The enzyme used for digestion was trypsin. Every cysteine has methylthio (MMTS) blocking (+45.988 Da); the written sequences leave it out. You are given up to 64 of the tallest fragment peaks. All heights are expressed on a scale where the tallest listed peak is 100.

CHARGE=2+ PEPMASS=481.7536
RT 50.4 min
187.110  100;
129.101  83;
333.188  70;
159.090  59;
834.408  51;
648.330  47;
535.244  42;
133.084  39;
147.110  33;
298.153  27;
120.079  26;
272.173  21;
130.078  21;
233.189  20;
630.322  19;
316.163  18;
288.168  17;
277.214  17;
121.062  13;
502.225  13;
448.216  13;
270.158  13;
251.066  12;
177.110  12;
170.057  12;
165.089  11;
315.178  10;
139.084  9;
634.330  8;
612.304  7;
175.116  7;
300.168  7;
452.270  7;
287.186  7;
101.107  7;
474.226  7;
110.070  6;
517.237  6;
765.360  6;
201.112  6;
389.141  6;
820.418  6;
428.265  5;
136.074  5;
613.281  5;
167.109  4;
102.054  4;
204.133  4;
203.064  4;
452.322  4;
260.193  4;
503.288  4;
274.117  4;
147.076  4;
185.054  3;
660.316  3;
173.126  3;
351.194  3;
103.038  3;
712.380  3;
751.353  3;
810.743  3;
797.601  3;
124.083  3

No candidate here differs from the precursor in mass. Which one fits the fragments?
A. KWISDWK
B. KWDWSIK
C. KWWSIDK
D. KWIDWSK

Final answer: A, KWISDWK. How many b and y ions match? 9 for A, 5 for B, 5 for C and 6 for D.

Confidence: 99%
Marked peaks: y1-H2O at 129.10 | y2 at 333.19 | imm W at 159.09 | y6 at 834.41 | y5 at 648.33 | y4 at 535.24 | y1 at 147.11 | b2-NH3 at 298.15 | internal WI-CO at 272.17 | b5 at 630.32 | y2-NH3 at 316.16 | internal WISD at 502.23 | y3 at 448.22 | b2 at 315.18 | b5-H2O at 612.30 | internal WI at 300.17 | a2 at 287.19 | a1 at 101.11 | y4-H2O at 517.24 | internal SDW at 389.14 | b3 at 428.27 | internal SD at 203.06 | internal SD-H2O at 185.05